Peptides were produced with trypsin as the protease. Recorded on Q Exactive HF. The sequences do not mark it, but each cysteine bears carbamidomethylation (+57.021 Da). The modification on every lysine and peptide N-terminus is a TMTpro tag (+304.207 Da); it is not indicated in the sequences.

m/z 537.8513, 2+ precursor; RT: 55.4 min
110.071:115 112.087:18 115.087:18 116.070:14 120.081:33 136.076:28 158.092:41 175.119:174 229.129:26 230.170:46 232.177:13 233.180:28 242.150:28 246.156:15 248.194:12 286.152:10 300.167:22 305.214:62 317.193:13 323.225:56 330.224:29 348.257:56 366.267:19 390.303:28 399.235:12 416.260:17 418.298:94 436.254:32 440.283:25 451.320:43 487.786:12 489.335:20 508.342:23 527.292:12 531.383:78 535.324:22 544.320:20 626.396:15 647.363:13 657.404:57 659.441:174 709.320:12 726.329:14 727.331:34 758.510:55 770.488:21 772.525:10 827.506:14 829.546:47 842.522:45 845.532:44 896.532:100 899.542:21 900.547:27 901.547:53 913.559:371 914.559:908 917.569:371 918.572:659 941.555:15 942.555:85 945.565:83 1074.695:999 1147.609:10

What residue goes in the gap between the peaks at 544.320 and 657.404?
The step is 113.084; leucine or isoleucine (L/I) has residue mass 113.084 and matches it.

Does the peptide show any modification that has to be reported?
None to report.

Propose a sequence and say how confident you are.
LLQVAAR
How sure: very high, 99%

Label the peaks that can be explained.
precursor at 1074.695, y1 at 175.119, b3 at 659.441, b1 at 418.298, b2 at 531.383, whole tag at 305.214, y6 at 657.404, b4 at 758.510, b5 at 829.546, y1-NH3 at 158.092, a1 at 390.303, y2-NH3 at 229.129, y3-NH3 at 300.167, y5 at 544.320, imm. R-NH3 at 112.087, y4 at 416.260, y2 at 246.156, y3 at 317.193, y4-NH3 at 399.235, y5-NH3 at 527.292

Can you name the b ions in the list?
b1, b2, b3, b4 and b5.

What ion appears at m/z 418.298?
The signal at m/z 418.298 is annotated b1: the first residue (L), charge 1+.